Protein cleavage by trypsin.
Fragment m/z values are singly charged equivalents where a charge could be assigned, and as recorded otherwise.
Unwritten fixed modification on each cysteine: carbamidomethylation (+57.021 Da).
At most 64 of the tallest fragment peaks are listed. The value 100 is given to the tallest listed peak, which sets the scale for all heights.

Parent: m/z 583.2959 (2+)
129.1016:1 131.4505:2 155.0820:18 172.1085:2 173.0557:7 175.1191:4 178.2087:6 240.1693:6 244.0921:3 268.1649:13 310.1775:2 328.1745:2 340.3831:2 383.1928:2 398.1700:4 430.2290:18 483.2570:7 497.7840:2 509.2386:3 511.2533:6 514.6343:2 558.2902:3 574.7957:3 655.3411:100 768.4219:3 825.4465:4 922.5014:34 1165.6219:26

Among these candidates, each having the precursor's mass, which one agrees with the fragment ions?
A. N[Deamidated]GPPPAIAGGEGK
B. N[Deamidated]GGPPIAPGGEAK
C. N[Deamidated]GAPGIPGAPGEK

C, i.e. N[Deamidated]GAPGIPGAPGEK.

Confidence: very high, 98%
Matched peaks: 430.2290 (y4); 558.2902 (y6); 655.3411 (y7); 328.1745 (y7 2+); 768.4219 (y8); 825.4465 (y9); 922.5014 (y10); 173.0557 (b2); 244.0921 (b3); 398.1700 (b5); 511.2533 (b6); 129.1016 (y1-H2O); 483.2570 (y5-H2O); 155.0820 (int. PG); 268.1649 (int. PGI); 509.2386 (int. PGAPGE)